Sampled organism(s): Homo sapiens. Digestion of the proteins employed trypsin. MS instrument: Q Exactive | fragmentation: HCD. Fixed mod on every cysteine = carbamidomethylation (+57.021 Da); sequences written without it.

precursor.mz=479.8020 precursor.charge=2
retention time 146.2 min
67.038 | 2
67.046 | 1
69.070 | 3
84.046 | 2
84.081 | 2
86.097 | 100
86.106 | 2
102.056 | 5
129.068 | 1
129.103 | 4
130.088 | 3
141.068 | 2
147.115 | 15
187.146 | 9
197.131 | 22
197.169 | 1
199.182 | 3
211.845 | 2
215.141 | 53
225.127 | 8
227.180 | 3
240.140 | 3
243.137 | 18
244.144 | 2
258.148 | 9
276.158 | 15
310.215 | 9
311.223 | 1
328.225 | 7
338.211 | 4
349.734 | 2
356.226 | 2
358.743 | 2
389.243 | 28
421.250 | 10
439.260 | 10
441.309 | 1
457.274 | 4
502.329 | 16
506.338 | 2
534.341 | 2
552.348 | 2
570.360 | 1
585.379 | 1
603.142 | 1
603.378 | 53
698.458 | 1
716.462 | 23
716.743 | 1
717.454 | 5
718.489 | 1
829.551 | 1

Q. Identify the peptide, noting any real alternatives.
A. ELITILEK
Assignment confidence: secure

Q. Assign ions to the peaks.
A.
84.046: E-H2O immonium
84.081: K-NH3 immonium
86.097: L/I immonium
102.056: a1
129.103: y1-H2O
130.088: y1-NH3
147.115: y1
199.182: LI-CO internal
215.141: a2
225.127: b2-H2O
227.180: LI internal
243.137: b2
258.148: y2-H2O
276.158: y2
328.225: a3
338.211: b3-H2O
349.734: y6-H2O++
356.226: b3
389.243: y3
439.260: b4-H2O
441.309: LITI internal
457.274: b4
502.329: y4
552.348: b5-H2O
570.360: b5
603.378: y5
698.458: y6-H2O
716.462: y6
829.551: y7

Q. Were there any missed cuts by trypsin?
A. None present.

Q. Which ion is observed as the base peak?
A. For m/z 86.097, the assignment is L/I immonium: the immonium ion of leucine or isoleucine.

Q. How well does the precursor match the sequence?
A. The deviation from the calculated m/z of 479.7946 is +15.4 ppm.